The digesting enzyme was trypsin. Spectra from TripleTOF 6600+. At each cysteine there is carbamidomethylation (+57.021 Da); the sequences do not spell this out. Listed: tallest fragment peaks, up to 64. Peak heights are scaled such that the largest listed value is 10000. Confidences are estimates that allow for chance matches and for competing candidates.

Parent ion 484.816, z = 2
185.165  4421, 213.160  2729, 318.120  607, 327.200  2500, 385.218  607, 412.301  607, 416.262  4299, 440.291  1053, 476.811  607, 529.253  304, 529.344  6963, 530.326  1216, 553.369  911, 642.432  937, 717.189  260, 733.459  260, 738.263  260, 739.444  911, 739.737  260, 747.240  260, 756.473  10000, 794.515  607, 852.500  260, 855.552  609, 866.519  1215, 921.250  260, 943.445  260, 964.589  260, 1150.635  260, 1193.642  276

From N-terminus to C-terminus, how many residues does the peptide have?
9 residues.

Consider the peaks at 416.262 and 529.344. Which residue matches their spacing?
The two peaks differ by 113.082; this matches leucine or isoleucine (L/I), residue mass 113.084.

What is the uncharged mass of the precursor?
967.617 Da, which is the difference m/z − 1.00728 multiplied by 2.

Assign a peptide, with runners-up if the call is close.
1. LVNLIGAIR, probability 99%

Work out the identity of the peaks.
756.473 is y7+; 529.344 is y5+; 185.165 is a2+; 416.262 is y4+; 213.160 is b2+; 327.200 is b3+; 440.291 is b4+; 642.432 is y6+; 553.369 is b5+; 739.444 is y7-NH3+; 855.552 is y8+; 794.515 is b8+

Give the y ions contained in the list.
y4, y5, y6, y7 and y8.